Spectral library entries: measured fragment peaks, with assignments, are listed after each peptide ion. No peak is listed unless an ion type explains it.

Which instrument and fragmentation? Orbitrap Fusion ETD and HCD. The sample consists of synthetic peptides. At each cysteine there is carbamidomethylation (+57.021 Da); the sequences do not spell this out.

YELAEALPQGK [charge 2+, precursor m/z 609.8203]
101.0709:2(immonium Q) 102.0549:6(immonium E) 129.1022:11(y_1-H2O) 130.0862:4(y_1-NH3) 136.0756:43(immonium Y) 147.1125:8(y_1) 157.1334:4(int. LA-CO) 185.1286:7(int. LA)
201.0863:2(int. AE) 204.1343:8(y_2) 215.1392:2(int. EL-CO) 226.1177:7(int. PQ) 243.1346:6(int. EL) 265.1180:55(a_2) 283.1412:2(int. PQG) 293.1128:78(b_2)
314.1718:6(int. ELA) 385.2081:6(int. LAEA) 406.1962:20(b_3) 411.2372:5(y_4-H2O) 429.2451:100(y_4) 542.3291:17(y_5) 613.3651:23(y_6) 677.3149:2(b_6)
724.4003:5(y_7-H2O) 742.4099:32(y_7) 813.4454:46(y_8) 926.5300:41(y_9) 1055.5725:6(y_10)
P(correct): 99%

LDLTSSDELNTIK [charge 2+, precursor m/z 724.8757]
129.1020:20(y_1-H2O) 130.0860:6(y_1-NH3) 147.1123:20(y_1) 187.1438:19(int. LT-CO) 189.0878:5(int. TS) 197.1285:10(int. LT-H2O) 201.1227:54(a_2) 215.1391:25(int. LT)
229.1179:91(b_2) 260.1961:6(y_2) 312.1557:11(int. DLT-H2O) 330.1658:13(int. DLT) 342.2018:24(b_3) 361.2440:11(y_3) 425.2397:14(b_4-H2O) 443.2502:17(b_4)
475.2872:22(y_4) 588.3691:13(y_5) 716.3624:12(precursor-NH3++) 717.4090:23(y_6) 832.4340:24(y_7) 919.4731:54(y_8) 988.5027:6(y_9-H2O) 1006.5034:100(y_9)
1089.5488:5(y_10-H2O) 1107.5514:77(y_10) 1203.6063:35(y_11-NH3) 1220.6224:19(y_11) 1221.6453:19(y_11 iso1) 1335.6495:13(y_12)
P(correct): 99%

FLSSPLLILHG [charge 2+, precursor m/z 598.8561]
110.0709:4(immonium H) 120.0807:58(immonium F) 183.1490:3(int. PL-CO) 201.1227:3(int. LS) 211.1434:3(int. PL) 213.0981:19(y_2) 227.1753:2(int. LL) 233.1643:100(a_2)
251.1488:3(int. LH) 261.1594:32(b_2) 324.2280:5(int. PLL) 326.1818:17(y_3) 330.1791:7(b_3-H2O) 348.1915:5(b_3) 381.7468:14(y_7++) 385.2074:3(int. LSSP)
416.2563:3(y_8-H2O++) 417.2128:4(b_4-H2O) 425.2614:3(y_8++) 437.3101:5(int. PLLI) 439.2646:9(y_4) 459.7705:1(y_9-H2O++) 550.3901:5(int. PLLIL) 552.3530:8(y_5)
665.4328:5(y_6) 687.4508:7(int. PLLILH) 688.4435:3(int. PLLILH iso1) 762.4859:32(y_7) 849.5144:10(y_8) 918.5345:3(y_9-H2O) 936.5494:66(y_9) 1049.6354:6(y_10)
P(correct): 99%

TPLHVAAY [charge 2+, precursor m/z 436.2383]
110.0712:23(immonium H) 136.0756:54(immonium Y) 171.1126:9(a_2) 182.0809:100(y_1) 199.1074:3(b_2) 209.1392:4(int. HV-CO) 237.1346:9(int. HV) 251.1501:11(int. LH)
253.1178:32(y_2) 274.6627:13(b_5++) 294.1808:3(b_3-H2O) 301.1768:4(b_6-H2O++) 308.1707:6(int. HVA) 310.1810:16(b_6++) 337.1859:4(y_6++) 345.7010:3(b_7++)
348.2022:14(int. PLH) 350.2188:7(int. LHV) 379.2079:8(int. HVAA) 385.7117:9(y_7++) 421.2557:11(a_4) 431.2389:7(b_4-H2O) 447.2715:12(int. PLHV) 449.2499:34(b_4)
518.3079:17(int. PLHVA) 520.3267:6(a_5) 530.3113:7(b_5-H2O) 548.3192:22(b_5) 589.3445:21(int. PLHVAA) 591.3574:7(a_6) 601.3444:12(b_6-H2O) 619.3559:31(b_6)
662.4009:7(a_7) 672.3795:9(b_7-H2O) 673.3687:5(y_6) 690.3917:24(b_7) 770.4165:5(y_7)
P(correct): 99%

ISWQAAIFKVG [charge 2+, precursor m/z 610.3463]
120.0807:43(immonium F) 159.0916:100(immonium W) 173.1282:19(a_2) 175.1062:7(y_2) 201.1234:23(b_2) 256.1627:12(int. AAI) 271.1397:6(int. QAA) 303.2020:30(y_3)
369.1931:14(b_3-H2O) 375.2396:8(int. FKV) 402.1770:14(int. SWQ) 403.2370:6(int. AAIF) 450.2716:28(y_4) 473.2145:8(int. SWQA) 501.7747:7(y_9-NH3++) 510.2883:15(y_9++)
563.3492:7(y_5) 634.3892:26(y_6) 639.3286:14(b_6-H2O) 657.3351:23(b_6) 705.4286:51(y_7) 816.4625:15(y_8-NH3) 833.4842:24(y_8) 1019.5767:22(y_9)
1106.6006:33(y_10)
P(correct): 99%

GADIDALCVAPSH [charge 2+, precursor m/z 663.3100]
101.0709:7(a_2) 110.0714:5(immonium H) 129.0658:11(b_2) 156.0766:24(y_1) 187.0711:4(int. AD) 201.1228:19(int. DI-CO) 225.0981:4(y_2-H2O) 229.1171:7(int. DI)
243.1084:10(y_2) 244.0922:50(b_3) 300.1550:9(int. ADI) 322.1500:8(y_3-H2O) 329.1810:21(a_4) 331.1427:4(int. CVA) 340.1608:100(y_3) 344.1440:9(int. DID)
345.1574:2(int. ALC) 355.1981:3(int. VAPS) 357.1756:10(b_4) 383.1912:3(y_7-H2O++) 393.1866:3(y_4-H2O) 411.1978:48(y_4) 415.1815:6(int. ADID) 444.2239:4(int. ALCV)
454.1910:6(b_5-H2O) 460.1852:3(int. DALC) 472.2036:7(b_5) 510.2668:11(y_5) 515.2502:4(a_6) 525.2341:4(b_6-H2O) 543.2419:11(b_6) 628.3207:3(a_7)
656.3242:4(b_7) 670.2961:39(y_6) 783.3807:24(y_7) 854.4157:20(y_8) 969.4439:46(y_9) 1082.5266:5(y_10) 1197.5560:3(y_11)
P(correct): 99%